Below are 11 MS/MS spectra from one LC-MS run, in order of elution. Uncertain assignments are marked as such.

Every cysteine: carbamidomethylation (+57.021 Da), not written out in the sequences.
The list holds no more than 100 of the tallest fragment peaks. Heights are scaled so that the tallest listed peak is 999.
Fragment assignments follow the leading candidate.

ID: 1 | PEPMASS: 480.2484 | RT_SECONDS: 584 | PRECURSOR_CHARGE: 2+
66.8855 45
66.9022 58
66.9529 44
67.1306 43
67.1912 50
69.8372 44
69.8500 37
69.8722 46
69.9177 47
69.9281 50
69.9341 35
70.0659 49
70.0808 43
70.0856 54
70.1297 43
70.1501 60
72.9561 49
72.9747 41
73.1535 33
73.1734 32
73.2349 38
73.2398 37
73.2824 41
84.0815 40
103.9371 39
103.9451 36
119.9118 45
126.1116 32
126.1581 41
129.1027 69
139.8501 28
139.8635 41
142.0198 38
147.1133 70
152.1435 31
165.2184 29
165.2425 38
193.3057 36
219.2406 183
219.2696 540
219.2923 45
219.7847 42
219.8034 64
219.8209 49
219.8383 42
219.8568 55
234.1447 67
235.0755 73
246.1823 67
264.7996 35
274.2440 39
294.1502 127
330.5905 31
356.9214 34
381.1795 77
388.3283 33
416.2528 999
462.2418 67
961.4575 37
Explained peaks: no ion series assigned
Assignment: unidentified

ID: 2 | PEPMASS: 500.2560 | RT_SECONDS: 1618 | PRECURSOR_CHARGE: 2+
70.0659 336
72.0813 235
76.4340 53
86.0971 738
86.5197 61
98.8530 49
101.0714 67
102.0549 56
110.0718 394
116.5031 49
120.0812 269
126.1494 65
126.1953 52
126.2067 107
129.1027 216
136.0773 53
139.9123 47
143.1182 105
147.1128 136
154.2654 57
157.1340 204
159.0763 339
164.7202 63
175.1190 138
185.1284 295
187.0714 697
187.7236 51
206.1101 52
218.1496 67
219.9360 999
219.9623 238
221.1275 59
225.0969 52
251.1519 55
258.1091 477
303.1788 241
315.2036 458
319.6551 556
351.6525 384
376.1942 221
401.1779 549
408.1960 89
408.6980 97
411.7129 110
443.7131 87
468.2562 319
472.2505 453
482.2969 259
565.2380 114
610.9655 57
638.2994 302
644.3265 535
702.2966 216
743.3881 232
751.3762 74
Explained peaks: 175.1190 is y1, 303.1788 is y3, 565.2380 is y5, 702.2966 is y6, 351.6525 is y6 2+, 408.1960 is y7 2+, 443.7131 is y8 2+, 185.1284 is b2, 401.1779 is y4-NH3, 638.2994 is y6-CH4SO, 319.6551 is y6-CH4SO 2+, 376.1942 is y7-CH4SO 2+, 411.7129 is y8-CH4SO 2+, 157.1340 is a2, 468.2562 is precursor-CH4SO 2+, 86.0971 is immonium L/I, 110.0718 is immonium H
Assignment: IALHM(ox)DGAR
How sure: good, 90%
Other candidates: -
Monoisotopic mass: 998.4967 Da; Backbone bonds with an ion: 6 of 8

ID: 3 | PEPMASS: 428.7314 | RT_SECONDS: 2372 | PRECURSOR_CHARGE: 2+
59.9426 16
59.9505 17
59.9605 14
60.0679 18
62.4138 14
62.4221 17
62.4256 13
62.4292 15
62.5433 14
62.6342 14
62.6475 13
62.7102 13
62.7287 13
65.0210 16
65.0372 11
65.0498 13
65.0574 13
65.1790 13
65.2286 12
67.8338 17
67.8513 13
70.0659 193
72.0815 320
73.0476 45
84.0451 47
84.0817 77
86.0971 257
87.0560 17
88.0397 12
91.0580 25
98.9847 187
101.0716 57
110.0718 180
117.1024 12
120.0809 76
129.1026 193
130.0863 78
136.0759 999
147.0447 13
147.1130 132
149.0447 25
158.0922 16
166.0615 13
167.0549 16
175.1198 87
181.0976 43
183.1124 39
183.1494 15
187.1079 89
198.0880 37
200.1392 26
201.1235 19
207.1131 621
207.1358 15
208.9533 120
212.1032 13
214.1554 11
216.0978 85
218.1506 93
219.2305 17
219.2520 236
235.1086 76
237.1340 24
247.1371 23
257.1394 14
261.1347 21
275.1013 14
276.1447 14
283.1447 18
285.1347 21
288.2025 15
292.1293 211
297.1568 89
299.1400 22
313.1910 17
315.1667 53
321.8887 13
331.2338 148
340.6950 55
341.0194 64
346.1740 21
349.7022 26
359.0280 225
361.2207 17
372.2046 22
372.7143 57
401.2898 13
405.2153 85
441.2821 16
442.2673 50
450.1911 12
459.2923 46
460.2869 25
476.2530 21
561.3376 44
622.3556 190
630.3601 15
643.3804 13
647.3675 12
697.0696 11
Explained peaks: 147.1130 is y1, 218.1506 is y2, 331.2338 is y3, 459.2923 is y4, 622.3556 is y5, 235.1086 is b2, 129.1026 is y1-H2O, 130.0863 is y1-NH3, 200.1392 is y2-H2O, 201.1235 is y2-NH3, 441.2821 is y4-H2O, 442.2673 is y4-NH3, 207.1131 is a2, 292.1293 is int. YQ, 405.2153 is int. YQL, 476.2530 is int. YQLA, 84.0451 is immonium Q-NH3, 84.0817 is immonium K-NH3, 86.0971 is immonium L/I, 101.0716 is immonium Q, 136.0759 is immonium Y
Assignment: AYYQLAK
How sure: good, 85%
Other candidates: something else - speculative, 15%
Monoisotopic mass: 855.4491 Da; Backbone bonds with an ion: 5 of 6

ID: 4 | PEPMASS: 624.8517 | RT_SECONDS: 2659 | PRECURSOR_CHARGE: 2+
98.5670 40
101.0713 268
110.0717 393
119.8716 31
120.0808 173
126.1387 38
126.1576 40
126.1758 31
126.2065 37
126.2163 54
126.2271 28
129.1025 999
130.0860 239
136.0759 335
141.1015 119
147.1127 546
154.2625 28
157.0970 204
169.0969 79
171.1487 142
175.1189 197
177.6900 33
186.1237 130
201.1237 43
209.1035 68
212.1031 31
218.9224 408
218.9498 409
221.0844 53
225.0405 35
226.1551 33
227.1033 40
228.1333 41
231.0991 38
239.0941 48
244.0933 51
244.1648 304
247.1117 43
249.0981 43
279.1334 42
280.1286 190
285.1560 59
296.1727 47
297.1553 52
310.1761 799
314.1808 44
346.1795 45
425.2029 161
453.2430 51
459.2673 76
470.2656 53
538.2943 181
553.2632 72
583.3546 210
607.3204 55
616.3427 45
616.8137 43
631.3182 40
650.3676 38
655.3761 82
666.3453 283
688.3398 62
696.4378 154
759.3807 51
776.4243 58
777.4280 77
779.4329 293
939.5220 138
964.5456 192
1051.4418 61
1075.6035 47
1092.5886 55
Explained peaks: 175.1189 is y1, 553.2632 is y4, 666.3453 is y5, 779.4329 is y6, 1092.5886 is y9, 470.2656 is b4, 583.3546 is b5, 696.4378 is b6, 538.2943 is y9-NH3 2+, 453.2430 is b4-NH3, 616.3427 is precursor-NH3 2+, 136.0759 is immonium Y
Assignment: RAIELINTYR
How sure: speculative, 35%
Other candidates: something else - fair, 65%

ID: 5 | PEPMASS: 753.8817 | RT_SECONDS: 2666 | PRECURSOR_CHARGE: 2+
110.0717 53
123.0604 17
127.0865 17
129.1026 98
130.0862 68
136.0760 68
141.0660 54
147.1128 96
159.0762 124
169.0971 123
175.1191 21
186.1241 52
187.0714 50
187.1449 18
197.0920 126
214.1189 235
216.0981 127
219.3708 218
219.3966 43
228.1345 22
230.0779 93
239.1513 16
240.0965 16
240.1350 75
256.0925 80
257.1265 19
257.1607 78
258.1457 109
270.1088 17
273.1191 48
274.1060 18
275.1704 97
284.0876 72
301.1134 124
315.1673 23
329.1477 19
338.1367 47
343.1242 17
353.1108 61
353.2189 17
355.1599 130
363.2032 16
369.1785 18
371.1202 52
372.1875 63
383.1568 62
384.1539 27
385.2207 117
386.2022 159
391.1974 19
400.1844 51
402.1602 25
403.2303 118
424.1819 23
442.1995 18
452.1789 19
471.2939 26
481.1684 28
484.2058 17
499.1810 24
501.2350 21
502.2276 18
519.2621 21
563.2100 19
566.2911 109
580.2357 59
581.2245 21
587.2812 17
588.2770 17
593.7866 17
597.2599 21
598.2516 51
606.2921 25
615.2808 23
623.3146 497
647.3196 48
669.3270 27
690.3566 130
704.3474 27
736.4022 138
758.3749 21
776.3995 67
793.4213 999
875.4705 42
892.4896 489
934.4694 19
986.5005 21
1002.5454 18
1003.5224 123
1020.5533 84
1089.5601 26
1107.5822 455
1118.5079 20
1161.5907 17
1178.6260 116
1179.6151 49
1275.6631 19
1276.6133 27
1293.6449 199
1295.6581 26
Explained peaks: no ion series assigned
Assignment: not identified

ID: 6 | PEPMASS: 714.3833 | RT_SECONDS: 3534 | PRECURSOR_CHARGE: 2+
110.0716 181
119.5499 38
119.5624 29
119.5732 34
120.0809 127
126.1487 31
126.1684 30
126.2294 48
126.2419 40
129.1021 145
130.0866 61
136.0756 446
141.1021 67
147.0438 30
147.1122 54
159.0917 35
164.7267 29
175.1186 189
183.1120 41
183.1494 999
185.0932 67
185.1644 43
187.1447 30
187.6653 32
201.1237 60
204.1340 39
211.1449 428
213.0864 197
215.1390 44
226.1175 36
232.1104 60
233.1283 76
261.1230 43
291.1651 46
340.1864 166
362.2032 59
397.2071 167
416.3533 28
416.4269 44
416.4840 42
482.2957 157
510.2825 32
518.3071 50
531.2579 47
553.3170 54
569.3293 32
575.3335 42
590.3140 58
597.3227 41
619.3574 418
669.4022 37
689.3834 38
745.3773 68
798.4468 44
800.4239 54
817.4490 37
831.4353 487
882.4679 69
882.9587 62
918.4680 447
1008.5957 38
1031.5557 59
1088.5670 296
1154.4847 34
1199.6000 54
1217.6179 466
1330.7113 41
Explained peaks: 175.1186 is y1, 518.3071 is y4, 619.3574 is y5, 831.4353 is y7, 918.4680 is y8, 1031.5557 is y9, 1088.5670 is y10, 1217.6179 is y11, 1330.7113 is y12, 211.1449 is b2, 340.1864 is b3, 397.2071 is b4, 597.3227 is b6, 1199.6000 is y11-H2O, 183.1494 is a2, 569.3293 is a6, 183.1120 is int. LS-H2O, 185.0932 is int. SP, 201.1237 is int. LS, 213.0864 is int. PD, 120.0809 is immonium F
Assignment: PIEGLSPDTPFVR
How sure: good, 90%
Other candidates: -
Monoisotopic mass: 1426.7456 Da; Backbone bonds with an ion: 9 of 12
Probable co-eluting peptide: YPDPLIHANDSVQVDIASGK (3+), giving 147.1122 is y1, 204.1340 is y2, 261.1230 is b2, 291.1651 is y3, 362.2032 is y4, 590.3140 is y6, 689.3834 is y7

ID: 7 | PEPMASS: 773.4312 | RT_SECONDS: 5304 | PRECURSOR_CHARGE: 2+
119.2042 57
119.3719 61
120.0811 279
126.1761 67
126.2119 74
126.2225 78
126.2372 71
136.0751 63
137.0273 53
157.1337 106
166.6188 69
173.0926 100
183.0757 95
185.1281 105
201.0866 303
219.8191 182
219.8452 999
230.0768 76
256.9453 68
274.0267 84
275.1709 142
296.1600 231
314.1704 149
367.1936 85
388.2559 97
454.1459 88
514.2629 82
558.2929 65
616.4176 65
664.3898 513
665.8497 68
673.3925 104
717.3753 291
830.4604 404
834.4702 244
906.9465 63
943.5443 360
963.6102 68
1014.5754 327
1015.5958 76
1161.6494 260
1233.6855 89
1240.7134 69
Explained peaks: no ion series assigned
Assignment: none found

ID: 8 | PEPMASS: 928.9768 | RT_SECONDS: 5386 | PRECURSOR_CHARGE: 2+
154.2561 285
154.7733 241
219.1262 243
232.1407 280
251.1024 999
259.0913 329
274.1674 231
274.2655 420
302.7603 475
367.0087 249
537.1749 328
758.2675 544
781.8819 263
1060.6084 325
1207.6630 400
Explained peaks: 1060.6084 is y9, 1207.6630 is y10, 537.1749 is b4, 251.1024 is a2
Assignment: DYEEIFIQNVLAQFK
How sure: tentative, 60%
Other candidates: something else - tentative, 40%

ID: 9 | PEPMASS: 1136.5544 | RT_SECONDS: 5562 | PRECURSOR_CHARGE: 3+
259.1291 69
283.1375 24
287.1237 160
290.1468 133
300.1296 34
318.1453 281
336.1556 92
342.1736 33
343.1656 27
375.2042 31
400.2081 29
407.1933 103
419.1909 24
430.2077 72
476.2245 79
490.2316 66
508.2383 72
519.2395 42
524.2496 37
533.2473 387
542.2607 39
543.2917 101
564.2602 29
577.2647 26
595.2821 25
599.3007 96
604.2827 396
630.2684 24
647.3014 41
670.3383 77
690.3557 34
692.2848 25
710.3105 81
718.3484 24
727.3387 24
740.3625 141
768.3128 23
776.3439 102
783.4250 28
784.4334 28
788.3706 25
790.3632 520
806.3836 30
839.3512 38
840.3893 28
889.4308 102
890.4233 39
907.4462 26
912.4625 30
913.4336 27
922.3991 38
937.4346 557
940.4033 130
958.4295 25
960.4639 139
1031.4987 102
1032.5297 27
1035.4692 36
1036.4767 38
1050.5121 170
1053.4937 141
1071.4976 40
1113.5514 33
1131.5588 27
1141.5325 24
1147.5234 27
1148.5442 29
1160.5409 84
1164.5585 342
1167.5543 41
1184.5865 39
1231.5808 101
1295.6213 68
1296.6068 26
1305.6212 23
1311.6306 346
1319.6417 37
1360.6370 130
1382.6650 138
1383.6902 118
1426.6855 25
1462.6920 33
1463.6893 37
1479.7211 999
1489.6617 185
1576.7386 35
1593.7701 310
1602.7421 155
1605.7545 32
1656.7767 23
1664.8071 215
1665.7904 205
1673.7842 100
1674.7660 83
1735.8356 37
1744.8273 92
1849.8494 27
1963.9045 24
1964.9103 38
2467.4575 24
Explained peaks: no ion series assigned
Assignment: none found

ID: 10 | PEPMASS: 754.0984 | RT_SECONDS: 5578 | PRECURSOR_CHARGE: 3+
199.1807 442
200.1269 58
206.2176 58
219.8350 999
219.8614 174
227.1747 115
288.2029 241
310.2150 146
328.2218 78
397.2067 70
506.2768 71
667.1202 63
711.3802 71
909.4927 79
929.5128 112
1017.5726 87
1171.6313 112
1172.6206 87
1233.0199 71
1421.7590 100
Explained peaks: no ion series assigned
Assignment: unknown

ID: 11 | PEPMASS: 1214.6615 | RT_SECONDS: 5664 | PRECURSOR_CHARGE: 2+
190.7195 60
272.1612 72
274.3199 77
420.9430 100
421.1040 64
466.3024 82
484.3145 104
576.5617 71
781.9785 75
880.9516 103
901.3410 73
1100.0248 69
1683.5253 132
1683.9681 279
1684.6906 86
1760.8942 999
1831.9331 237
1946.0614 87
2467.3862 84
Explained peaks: 1760.8942 is y16, 880.9516 is y16 2+, 1831.9331 is y17, 272.1612 is b3, 484.3145 is b5, 466.3024 is b5-H2O
Assignment: SALVILAPGAEEMEFIIAADVLR
How sure: tentative, 60%
Other candidates: something else - tentative, 40%

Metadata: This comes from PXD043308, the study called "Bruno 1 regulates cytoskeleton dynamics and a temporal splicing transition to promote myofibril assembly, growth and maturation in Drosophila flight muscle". organism=Drosophila melanogaster. Conditions of this sample: material: flight muscle. Proteolysis: trypsin. Run on Q Exactive HF, fragmented with HCD.